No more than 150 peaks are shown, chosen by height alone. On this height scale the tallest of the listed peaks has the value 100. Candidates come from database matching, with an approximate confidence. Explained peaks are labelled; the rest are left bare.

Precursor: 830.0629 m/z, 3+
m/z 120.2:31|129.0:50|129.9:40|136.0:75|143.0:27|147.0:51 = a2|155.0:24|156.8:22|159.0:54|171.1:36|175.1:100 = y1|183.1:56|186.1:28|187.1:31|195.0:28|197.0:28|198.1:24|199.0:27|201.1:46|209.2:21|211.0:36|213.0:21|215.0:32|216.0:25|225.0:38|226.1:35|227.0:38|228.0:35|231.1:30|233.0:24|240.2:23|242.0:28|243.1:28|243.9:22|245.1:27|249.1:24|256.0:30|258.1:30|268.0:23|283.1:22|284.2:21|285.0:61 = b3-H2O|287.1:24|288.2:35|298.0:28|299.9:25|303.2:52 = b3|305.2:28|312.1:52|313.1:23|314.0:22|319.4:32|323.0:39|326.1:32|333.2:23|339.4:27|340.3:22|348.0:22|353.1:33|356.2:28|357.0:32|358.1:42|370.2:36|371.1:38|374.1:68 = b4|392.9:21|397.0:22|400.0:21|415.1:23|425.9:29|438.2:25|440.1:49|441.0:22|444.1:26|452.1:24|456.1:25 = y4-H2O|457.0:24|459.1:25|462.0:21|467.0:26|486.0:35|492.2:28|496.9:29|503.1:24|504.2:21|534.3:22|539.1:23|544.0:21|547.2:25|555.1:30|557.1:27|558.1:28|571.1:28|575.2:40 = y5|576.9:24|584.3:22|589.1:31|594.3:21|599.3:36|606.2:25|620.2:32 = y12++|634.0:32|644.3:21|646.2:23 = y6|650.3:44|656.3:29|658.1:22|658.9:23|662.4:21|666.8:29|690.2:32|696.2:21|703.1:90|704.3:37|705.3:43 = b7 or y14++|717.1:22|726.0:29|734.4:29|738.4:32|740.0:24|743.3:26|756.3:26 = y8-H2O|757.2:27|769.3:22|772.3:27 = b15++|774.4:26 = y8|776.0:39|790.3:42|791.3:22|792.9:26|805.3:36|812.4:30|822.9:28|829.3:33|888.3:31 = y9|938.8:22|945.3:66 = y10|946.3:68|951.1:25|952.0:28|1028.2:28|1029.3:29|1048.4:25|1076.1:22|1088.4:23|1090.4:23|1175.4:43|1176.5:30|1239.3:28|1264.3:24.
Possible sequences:
#1 SSQALAFESSAGIFM[+15.9949]GNAGATGLER (confidence 99%)
Modified residues: oxidation on M15
Calculated mass: 2487.1700 Da
Bonds covered: 9 of 24
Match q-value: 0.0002
From protein: Collagen alpha-1(XV) chain (COL15A1, P39059)
Location: 190-214
Order taken from the database: S1-Q3, L5-I13, F14-M15, A18-G19, T21-E24

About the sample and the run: The sample comes from Homo sapiens. The study characterises molecular hallmarks of lipedema, a chronic disease of subcutaneous adipose tissue in women, with a multi-omics approach comparing patients with control subjects. This deposit holds label-free proteomics of subcutaneous adipose tissue lysates, each separated by SDS-PAGE into eight gel slices. The sample: run type: fraction series; material: subcutaneous adipose tissue; fraction: gel slice 1. The proteins were cleaved with trypsin. Source instrument: Orbitrap Fusion Lumos. MS2 resolution: low (0.5 m/z tolerance).